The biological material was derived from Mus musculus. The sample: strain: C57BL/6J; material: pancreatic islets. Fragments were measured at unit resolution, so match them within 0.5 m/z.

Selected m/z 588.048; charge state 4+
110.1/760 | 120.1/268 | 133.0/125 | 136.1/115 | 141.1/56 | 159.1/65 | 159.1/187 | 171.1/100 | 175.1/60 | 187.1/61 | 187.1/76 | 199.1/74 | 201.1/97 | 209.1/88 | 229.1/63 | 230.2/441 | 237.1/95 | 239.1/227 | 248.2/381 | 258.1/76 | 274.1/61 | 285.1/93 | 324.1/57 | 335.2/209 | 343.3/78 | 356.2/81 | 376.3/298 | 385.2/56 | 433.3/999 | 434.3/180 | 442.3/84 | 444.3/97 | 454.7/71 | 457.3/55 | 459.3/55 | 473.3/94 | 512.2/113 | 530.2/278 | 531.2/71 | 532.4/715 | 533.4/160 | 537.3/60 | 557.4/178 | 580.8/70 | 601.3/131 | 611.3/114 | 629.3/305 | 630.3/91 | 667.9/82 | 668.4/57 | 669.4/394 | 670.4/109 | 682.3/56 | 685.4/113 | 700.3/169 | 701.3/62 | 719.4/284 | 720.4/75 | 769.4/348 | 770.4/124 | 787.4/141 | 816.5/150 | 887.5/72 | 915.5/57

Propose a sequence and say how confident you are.
[TMT6plex]-VEPGGFALNDRM[Oxidation]M[Oxidation]LT[Phospho]K[TMT6plex]
Confidence: confident
Runners-up: n/a

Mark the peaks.
669.4 -> b5 | 376.3 -> y1 | 719.4 -> y4-H3PO4 | 120.1 -> immonium F | 557.4 -> y2 | 816.5 -> b6 | 512.2 -> y10+++ or y6-H3PO4++ | 720.4 -> y4-H3PO4 M+1 | 887.5 -> b7 | 537.3 -> b3-H2O | 459.3 -> y2-H3PO4

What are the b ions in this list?
b5, b6 and b7.

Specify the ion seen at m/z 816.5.
m/z 816.5: b6, the first 6 residues (VEPGGF), charge 1+.